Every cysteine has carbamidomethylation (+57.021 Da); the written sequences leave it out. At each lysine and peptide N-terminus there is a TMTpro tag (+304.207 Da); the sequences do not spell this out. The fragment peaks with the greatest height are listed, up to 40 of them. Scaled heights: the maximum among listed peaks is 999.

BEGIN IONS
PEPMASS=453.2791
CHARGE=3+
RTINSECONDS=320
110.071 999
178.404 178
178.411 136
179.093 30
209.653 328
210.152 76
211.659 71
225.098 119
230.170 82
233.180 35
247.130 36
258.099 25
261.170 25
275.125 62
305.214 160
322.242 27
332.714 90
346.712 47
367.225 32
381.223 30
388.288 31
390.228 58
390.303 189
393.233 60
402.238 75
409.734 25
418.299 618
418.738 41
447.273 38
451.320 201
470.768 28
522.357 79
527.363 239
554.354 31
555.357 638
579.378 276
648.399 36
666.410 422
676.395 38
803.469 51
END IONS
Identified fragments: y1 (451.320), y2 (522.357), y3 (579.378), y4 (666.410), y5 (803.469), y5^2 (402.238), y6^2 (470.768), b1 (418.299), b2 (555.357), b3^2 (346.712), b4^2 (390.228), b5^2 (418.738), y4-H2O (648.399), y5-H2O^2 (393.233), b4-H2O^2 (381.223), b5-H2O^2 (409.734), a1 (390.303), a2 (527.363), precursor-H2O^3 (447.273), internal HS (225.098), internal HH-CO (247.130), internal HH (275.125), H immonium (110.071), tag ion (305.214)
Interpretation: IHHSGAK
Assignment confidence: 99%
Theoretical neutral mass: 1356.8123 Da
Precursor error: +2.3 ppm
Intensity explained: 79%
Bond coverage: 6 of 6
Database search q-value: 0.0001
Observed mass: 1356.815 Da
Order not fixed by the main ion series: none

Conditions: Source organism: Homo sapiens. The sample was digested using trypsin. How were the spectra acquired? On Orbitrap Fusion Lumos, using HCD.